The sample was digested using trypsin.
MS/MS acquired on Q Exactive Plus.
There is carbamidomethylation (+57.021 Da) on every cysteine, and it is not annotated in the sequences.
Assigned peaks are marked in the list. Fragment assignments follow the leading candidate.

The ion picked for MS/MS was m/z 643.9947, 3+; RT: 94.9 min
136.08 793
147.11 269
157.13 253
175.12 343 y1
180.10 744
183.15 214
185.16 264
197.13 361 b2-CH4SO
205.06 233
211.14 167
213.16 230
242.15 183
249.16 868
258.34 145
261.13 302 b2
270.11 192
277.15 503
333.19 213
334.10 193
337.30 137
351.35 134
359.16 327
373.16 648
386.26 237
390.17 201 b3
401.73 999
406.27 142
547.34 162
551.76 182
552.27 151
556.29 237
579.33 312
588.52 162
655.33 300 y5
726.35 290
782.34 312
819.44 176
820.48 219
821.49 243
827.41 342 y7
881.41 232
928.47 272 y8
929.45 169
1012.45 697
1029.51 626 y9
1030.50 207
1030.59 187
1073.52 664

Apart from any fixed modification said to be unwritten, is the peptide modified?
Yes. To report: oxidation on M2.

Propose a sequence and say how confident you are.
IM[+15.9949]EVIDAITTTAQSHQR (high, 99%)

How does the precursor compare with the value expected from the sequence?
Calculation gives m/z 643.9948, hence an error of -0.2 ppm.

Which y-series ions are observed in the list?
y1, y5, y7, y8 and y9.

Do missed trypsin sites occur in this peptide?
There are none.